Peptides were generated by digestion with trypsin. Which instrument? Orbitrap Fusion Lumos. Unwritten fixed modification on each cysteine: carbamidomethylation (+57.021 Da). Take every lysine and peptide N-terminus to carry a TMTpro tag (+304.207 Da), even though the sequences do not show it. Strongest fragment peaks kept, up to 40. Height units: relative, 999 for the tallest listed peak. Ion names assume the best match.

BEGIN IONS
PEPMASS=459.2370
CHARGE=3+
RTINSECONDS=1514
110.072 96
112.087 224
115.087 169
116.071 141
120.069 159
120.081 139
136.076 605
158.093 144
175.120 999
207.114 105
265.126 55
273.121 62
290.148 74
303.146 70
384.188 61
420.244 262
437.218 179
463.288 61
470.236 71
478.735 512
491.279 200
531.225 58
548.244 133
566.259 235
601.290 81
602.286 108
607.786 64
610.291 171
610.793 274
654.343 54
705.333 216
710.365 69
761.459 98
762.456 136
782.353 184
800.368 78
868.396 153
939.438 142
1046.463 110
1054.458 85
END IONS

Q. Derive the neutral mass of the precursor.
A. The neutral mass is 1374.689 Da, from (m/z − 1.00728) × 3.

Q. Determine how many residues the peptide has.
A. Number of residues: 8.

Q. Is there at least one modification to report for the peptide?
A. No reportable modification.

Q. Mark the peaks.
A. imm R-17 112.087, imm F 120.081, imm Y 136.076, y1-17 158.093, y1 175.120, y2-17 273.121, y2 290.148, b1 420.244, y3 437.218, a2 463.288, y7^2+ 478.735, b2 491.279, y4-18 548.244, y4 566.259, b7^2+ 601.290, b3 654.343, y5-17 705.333, y6-17 868.396, y7-17 939.438

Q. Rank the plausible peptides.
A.
1) DAYREFDR | confident

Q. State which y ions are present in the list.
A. y1, y2, y3, y4 and y7.